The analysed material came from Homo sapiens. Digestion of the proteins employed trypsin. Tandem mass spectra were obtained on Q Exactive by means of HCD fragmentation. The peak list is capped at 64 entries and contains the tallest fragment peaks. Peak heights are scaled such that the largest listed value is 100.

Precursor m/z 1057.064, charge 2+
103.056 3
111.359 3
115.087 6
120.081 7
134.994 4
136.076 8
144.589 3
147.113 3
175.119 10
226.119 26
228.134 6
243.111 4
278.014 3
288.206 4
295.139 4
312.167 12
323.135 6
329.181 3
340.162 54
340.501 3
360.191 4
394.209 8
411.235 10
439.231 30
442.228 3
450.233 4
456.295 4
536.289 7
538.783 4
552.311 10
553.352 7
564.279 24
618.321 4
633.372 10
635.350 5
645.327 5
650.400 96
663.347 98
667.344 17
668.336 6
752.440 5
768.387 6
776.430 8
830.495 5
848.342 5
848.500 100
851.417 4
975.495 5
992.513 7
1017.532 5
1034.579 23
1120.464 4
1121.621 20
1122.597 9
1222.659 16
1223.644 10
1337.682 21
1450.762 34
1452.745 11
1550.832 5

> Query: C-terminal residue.
R, that is, arginine.

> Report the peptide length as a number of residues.
Its length is 19 residues.

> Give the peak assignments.
175.12 (y1 +R) | 288.21 (y2 +L) | 456.30 (y4 +PA) | 553.35 (y5 +P) | 650.40 (y6 +P) | 848.50 (y8 +PT) | 1034.58 (y9 +W) | 1121.62 (y10 +S) | 1222.66 (y11 +T) | 1337.68 (y12 +D) | 1450.76 (y13 +L) | 450.23 (b4) | 564.28 (b5 +N) | 663.35 (b6 +V) | 776.43 (b7 +L) | 992.51 (b9 +DT) | 633.37 (y6-NH3) | 830.50 (y8-H2O) | 552.31 (y10-H2O^2) | 645.33 (b6-H2O) | 975.50 (b9-NH3) | 635.35 (a6) | 226.12 (internal-PQ) | 243.11 (internal-QN) | 340.16 (internal-PQN) | 439.23 (internal-PQNV) | 442.23 (internal-NVLD) | 667.34 (internal-PQNVLD)

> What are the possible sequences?
[-17.0265]-QLPQNVLDTSWPTPPPALR
ID confidence: 99%

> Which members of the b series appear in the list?
b4, b5, b6, b7 and b9.

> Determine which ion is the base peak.
Peak m/z 848.500 -> y8: the last 8 residues (PTPPPALR), charge 1+.

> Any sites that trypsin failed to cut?
Missed sites: 0.

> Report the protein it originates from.
Unconventional myosin-Ic (MYO1C, O00159), residues 823 to 841.